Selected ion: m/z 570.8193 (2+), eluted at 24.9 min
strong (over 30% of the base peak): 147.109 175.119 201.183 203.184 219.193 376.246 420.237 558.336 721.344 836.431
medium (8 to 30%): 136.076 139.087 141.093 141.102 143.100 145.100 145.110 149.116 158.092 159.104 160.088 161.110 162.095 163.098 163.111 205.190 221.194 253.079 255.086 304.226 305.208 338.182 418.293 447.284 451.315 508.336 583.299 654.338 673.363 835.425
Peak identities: 136.076 is imm(Y) | 158.092 is y1-NH3 | 175.119 is y1 | 558.336 is y5 | 583.299 is b2 | 654.338 is b3 | 673.363 is y6 | 835.425 is b5-H2O
Shortlist:
  (itraq8)-YDAAQLR [98%]
PTMs: an iTRAQ 8-plex tag on the N-terminus; Formula: C43[13C]7H81N14[15N]O15; Theoretical neutral mass: 1139.6242 Da; Error: -0.1 ppm; Explained intensity: 19%; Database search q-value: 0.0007; Protein: von Willebrand factor (VWF, P04275); Residues: 1831-1837; Precursor neutral mass: 1139.624 Da; Stretches of unproven order: A4-L6

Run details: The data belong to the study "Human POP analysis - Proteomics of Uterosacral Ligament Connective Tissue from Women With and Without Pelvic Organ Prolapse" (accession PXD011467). Species of origin: Homo sapiens. The study looks for proteins that differ in uterosacral ligament connective tissue between women with pelvic organ prolapse and control women. Tissue from four prolapse patients and four controls was labelled with iTRAQ, and the labelled samples were pooled and analysed together; candidates were checked by western blot. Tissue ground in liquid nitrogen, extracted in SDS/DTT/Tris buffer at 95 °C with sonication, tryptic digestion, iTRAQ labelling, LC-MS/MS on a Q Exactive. Sample conditions: material: uterosacral ligament connective tissue. Protein digestion was performed with trypsin. Mass spectrometer: Q Exactive.